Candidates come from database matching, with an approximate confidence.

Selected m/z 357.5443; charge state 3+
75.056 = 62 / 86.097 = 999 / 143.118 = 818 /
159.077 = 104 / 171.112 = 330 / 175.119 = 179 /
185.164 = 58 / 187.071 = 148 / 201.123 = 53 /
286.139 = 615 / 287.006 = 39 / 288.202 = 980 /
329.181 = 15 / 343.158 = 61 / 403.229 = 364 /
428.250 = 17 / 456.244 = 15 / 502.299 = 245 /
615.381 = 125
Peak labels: 86.097: Imm-L/I; 288.202: y(2)+; 143.118: a(2)+; 286.139: b(3)+; 403.229: y(3)+; 171.112: b(2)+; 502.299: y(4)+; 175.119: y(1)+; 187.071: internal DA; 615.381: y(5)+; 159.077: internal DA-CO; 428.250: a(5)+; 456.244: b(5)+
Sequences that fit: {"GIDAVLVDIR": "99%"}
Modifications: none; Chemical formula: C47H83N13O15; Monoisotopic mass: 1069.6132 Da; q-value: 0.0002; Protein match: Large ribosomal subunit protein bL28 (rpmB, Q88C99); Position in protein: 63-72

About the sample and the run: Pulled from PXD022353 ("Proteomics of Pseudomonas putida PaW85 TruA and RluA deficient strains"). The specimen is from Pseudomonas putida KT2440. Recorded for this sample: strain: PaW85 (KT2440 isogenic); material: whole cells; genotype: wild type; medium: M9 glucose + casamino acids; time: mid-log phase. The digesting enzyme was trypsin. Source instrument: LTQ Orbitrap XL.